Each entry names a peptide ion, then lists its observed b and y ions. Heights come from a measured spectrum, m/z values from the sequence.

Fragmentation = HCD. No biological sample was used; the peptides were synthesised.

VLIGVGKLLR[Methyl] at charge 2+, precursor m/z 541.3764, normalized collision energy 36
    756.51,100 = y7
    869.59,66 = y8
    600.42,59 = y5
    213.16,56 = b2
    378.76,42 = y7^2
    435.30,41 = y8^2
    189.13,22 = y1
    699.49,19 = y6
    491.84,13 = y9^2
    415.30,11 = y3
    350.25,8 = y6^2
    300.71,7 = y5^2
    383.27,7 = b4
    543.40,7 = y4
    302.22,4 = y2
    982.68,4 = y9
    326.24,1 = b3

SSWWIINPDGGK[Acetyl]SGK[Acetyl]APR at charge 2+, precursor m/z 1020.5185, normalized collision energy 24
    1153.60,100 = y11
    1267.64,66 = y12
    1380.72,33 = y13
    660.31,31 = b5
    547.23,23 = b4
    773.40,17 = b6
    272.17,14 = y2
    1493.81,12 = y14
    361.15,11 = b3
    941.52,10 = y9
    343.21,9 = y3
    840.45,9 = y15^2
    887.44,9 = b7
    657.37,5 = y6
    884.49,5 = y8
    933.49,4 = y16^2
    570.34,3 = y5
    577.30,2 = y11^2
    634.32,2 = y12^2
    690.87,2 = y13^2
    747.41,2 = y14^2
    1056.54,2 = y10

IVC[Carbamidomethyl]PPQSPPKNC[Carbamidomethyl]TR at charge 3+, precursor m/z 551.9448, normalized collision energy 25
    641.32,100 = y11^2
    721.34,96 = y12^2
    213.16,18 = b2
    592.80,17 = y10^2
    373.19,13 = b3
    770.87,8 = y13^2
    872.44,3 = y7
    436.72,2 = y7^2
    480.24,1 = y8^2
    959.47,1 = y8
    1184.58,1 = y10

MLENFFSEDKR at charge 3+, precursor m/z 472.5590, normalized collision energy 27
    642.81,100 = y10^2
    586.27,94 = y9^2
    634.32,56 = y5
    521.75,35 = y8^2
    781.38,33 = y6
    303.21,22 = y2
    245.13,17 = b2
    928.45,16 = y7
    464.73,13 = y7^2
    547.28,9 = y4
    1042.50,9 = y8
    175.12,7 = y1
    317.66,7 = y5^2
    418.24,6 = y3
    391.20,4 = y6^2
    374.17,2 = b3
    488.22,2 = b4
    209.62,1 = y3^2
    1171.54,1 = y9

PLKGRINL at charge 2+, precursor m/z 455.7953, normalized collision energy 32
    700.45,100 = y6
    813.53,50 = y7
    572.35,40 = y5
    211.14,13 = b2
    350.73,10 = y6^2
    407.27,9 = y7^2
    665.45,6 = b6
    132.10,5 = y1
    390.25,5 = b7^2
    246.14,4 = y2
    552.36,4 = b5
    779.49,3 = b7
    333.23,2 = b6^2
    339.24,1 = b3

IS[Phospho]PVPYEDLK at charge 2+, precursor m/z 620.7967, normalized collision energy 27
    764.38,100 = y6
    960.50,24 = y8
    260.20,18 = y2
    281.09,16 = b2
    382.69,11 = y6^2
    477.21,7 = b4
    863.45,7 = y7
    480.76,6 = y8^2
    147.11,5 = y1
    375.22,2 = y3
    504.27,2 = y4
    667.33,2 = y5
    1127.50,2 = y9

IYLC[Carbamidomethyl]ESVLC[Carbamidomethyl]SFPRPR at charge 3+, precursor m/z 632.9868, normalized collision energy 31
    810.90,100 = y13^2
    754.36,84 = y12^2
    674.35,35 = y11^2
    277.15,31 = b2
    892.43,28 = y14^2
    609.82,26 = y10^2
    516.77,7 = y8^2
    566.31,5 = y9^2
    272.17,4 = y2
    390.24,3 = b3
    460.23,3 = y7^2
    525.33,3 = y4
    919.46,3 = y7
    1032.54,2 = y8
    175.12,1 = y1
    759.43,1 = y6

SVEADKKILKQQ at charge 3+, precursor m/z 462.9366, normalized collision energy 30
    600.85,100 = y10^2
    187.11,28 = b2
    536.33,21 = y9^2
    443.30,19 = y7^2
    147.08,15 = y1
    516.31,12 = y4
    403.23,10 = y3
    629.40,9 = y5
    275.14,8 = y2
    650.39,8 = y11^2
    757.49,7 = y6
    500.81,5 = y8^2
    316.15,3 = b3
    379.25,2 = y6^2
    885.59,2 = y7
    502.21,1 = b5
    620.87,1 = b11^2

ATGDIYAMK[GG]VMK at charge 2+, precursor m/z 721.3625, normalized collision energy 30
    984.50,100 = y7
    821.44,62 = y6
    345.14,44 = b4
    750.40,28 = y5
    173.09,24 = b2
    1269.63,20 = y10
    619.36,18 = y4
    1097.58,17 = y8
    147.11,12 = y1
    458.22,12 = b5
    278.15,10 = y2
    377.22,10 = y3
    621.29,5 = b6
    1212.61,5 = y9
    492.75,4 = y7^2
    549.30,3 = y8^2
    685.84,3 = y11^2
    606.81,2 = y9^2
    635.32,2 = y10^2
    692.33,2 = b7
    230.11,1 = b3
    1065.50,1 = b9
    1164.57,1 = b10